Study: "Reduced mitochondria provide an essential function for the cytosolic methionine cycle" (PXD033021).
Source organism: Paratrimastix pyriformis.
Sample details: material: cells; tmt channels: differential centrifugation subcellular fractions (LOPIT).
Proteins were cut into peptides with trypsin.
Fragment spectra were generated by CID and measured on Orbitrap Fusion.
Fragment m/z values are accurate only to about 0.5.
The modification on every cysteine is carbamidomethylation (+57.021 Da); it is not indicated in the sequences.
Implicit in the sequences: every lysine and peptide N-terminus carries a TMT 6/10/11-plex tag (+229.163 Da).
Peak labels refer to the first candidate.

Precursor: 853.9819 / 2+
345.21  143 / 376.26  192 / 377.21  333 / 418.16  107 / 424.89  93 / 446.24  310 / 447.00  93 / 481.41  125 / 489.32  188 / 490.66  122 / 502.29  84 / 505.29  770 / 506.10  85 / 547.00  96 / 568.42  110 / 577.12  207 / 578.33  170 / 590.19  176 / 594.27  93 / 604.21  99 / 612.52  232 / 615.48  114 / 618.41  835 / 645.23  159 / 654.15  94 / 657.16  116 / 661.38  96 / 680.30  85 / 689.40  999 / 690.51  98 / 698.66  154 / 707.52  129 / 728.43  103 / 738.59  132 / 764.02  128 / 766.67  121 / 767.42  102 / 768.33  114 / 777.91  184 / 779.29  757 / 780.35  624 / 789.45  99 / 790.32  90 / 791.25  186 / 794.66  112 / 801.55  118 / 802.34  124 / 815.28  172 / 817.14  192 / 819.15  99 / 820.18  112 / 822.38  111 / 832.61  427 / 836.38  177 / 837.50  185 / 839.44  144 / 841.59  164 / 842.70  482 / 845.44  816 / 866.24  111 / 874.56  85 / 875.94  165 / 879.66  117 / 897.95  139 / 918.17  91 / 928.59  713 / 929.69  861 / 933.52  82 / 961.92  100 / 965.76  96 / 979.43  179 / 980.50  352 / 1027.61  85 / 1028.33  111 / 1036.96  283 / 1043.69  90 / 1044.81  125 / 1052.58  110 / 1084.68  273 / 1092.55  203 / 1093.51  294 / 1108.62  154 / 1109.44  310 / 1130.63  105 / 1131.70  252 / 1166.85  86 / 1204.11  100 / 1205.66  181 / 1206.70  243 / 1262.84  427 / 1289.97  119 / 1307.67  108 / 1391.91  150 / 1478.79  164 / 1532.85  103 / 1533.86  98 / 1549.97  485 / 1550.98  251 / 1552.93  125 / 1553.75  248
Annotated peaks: 502.29 = y4 | 615.48 = y5 +I | 728.43 = y6 +L | 841.59 = y7 +L | 928.59 = y8 +S | 1043.69 = y9 +D | 1130.63 = y10 +S | 446.24 = b2 +SE | 577.12 = b3 +M | 779.29 = b5 +SD | 866.24 = b6 +S | 979.43 = b7 +L | 1092.55 = b8 +L | 1205.66 = b9 +I | 1532.85 = b12 +TLI | 418.16 = a2 | 1533.86 = b12 M+1
Peptide call: SEMSDSLLITLIR 0.99
Modifications: only the fixed ones | Molecular formula: C71[13C]4H132N17[15N]O24S | Theoretical neutral mass: 1705.9487 Da | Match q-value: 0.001 | Organism: Paratrimastix pyriformis | Precursor neutral mass: 1705.949 Da | Residues whose order the peaks leave open: S1-E2, T10-I12